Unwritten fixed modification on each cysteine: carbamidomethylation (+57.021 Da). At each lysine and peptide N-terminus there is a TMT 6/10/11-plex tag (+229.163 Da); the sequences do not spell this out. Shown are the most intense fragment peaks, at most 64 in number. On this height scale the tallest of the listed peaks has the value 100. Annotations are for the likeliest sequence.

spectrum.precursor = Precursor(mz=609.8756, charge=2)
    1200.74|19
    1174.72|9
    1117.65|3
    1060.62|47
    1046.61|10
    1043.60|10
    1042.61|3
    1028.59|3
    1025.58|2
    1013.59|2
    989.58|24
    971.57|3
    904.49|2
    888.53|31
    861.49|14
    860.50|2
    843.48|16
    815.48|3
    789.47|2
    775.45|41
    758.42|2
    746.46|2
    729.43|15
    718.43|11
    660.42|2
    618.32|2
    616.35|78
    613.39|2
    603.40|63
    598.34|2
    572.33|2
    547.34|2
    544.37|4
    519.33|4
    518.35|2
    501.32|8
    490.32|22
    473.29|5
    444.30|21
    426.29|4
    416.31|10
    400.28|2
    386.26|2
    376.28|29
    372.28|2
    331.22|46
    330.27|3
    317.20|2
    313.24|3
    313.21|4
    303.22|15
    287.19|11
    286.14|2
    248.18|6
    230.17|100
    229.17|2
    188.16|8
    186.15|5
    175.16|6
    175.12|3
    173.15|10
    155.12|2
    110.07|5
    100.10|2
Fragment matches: [(230.17, "intact tag"), (616.35, "b4"), (603.40, "y3"), (331.22, "b1"), (775.45, "y5"), (888.53, "y6"), (376.28, "y1"), (490.32, "y2"), (444.30, "b2"), (843.48, "b6"), (729.43, "b5"), (303.22, "a1"), (718.43, "y4"), (416.31, "a2"), (501.32, "b3"), (473.29, "y2-NH3"), (426.29, "b2-H2O"), (815.48, "a6"), (286.14, "int. IGD"), (598.34, "b4-H2O"), (758.42, "y5-NH3")]
Suggested sequence: TIGDLNK 99%
Modified residues: only the fixed ones; Monoisotopic mass: 1217.7385 Da; Precursor neutral mass: 1217.737 Da; Order not shown by the fragments: none

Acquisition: The biological material was derived from Staphylococcus aureus. Conditions of this sample: tmt mix: ticagrelor doses and temperatures (2D thermal proteome profiling). Enzymatic digestion was performed using trypsin. The instrument used was Q Exactive.